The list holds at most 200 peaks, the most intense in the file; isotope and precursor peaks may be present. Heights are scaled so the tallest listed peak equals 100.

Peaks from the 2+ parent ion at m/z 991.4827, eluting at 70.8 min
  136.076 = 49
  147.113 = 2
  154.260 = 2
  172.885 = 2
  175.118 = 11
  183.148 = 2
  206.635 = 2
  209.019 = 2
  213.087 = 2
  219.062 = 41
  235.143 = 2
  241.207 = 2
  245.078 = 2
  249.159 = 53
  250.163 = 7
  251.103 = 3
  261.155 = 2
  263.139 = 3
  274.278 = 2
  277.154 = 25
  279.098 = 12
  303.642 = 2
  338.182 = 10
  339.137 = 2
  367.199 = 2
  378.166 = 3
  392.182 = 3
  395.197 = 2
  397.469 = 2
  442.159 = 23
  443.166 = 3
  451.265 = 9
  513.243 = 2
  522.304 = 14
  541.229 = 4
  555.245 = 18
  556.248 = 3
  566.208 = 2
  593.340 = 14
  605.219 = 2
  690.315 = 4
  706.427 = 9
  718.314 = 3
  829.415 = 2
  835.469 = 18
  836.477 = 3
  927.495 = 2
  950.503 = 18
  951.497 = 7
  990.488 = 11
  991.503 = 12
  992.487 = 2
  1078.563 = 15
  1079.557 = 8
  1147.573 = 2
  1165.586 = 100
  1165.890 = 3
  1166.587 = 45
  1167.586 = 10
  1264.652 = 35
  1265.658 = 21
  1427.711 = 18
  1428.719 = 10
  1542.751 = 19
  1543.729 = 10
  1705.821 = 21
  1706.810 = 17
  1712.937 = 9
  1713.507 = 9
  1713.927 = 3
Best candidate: YIYDYVSQDELAALYR
Confidence: secure, 99%
PTMs: none; Chemical formula: C92H132N20O29; Calculated mass: 1980.9469 Da; Share of listed intensity explained: 82%; Backbone bonds with an ion: 14 of 15; Order taken from the database: Y1-I2
Peaks accounted for:
ion	m/z
imm(Y)	136.076
y1	175.118
internal-YV-CO	235.143
internal-DE	245.078
a2	249.159
a2 iso1	250.163
internal-YD-CO	251.103
internal-YV	263.139
b2	277.154
internal-YD	279.098
y2	338.182
internal-DYV	378.166
internal-IYD	392.182
internal-YDY	442.159
internal-YDY iso1	443.166
y3	451.265
y4	522.304
internal-YDYV	541.229
b4	555.245
b4 iso1	556.248
y5	593.340
a5	690.315
y6	706.427
b5	718.314
y7	835.469
y7 iso1	836.477
y8	950.503
y9	1078.563
y9 iso1	1079.557
y10-H2O	1147.573
y10	1165.586
y10 iso1	1166.587
y10 iso2	1167.586
y11	1264.652
y11 iso1	1265.658
y12	1427.711
y12 iso1	1428.719
y13	1542.751
y14	1705.821
y14 iso1	1706.810

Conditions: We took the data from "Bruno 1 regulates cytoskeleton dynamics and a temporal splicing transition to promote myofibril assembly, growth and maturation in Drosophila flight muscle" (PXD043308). Species sampled: Drosophila melanogaster. Recorded for this sample: material: flight muscle. Enzyme used for proteolysis: trypsin. MS/MS on Q Exactive HF, fragmentation by HCD.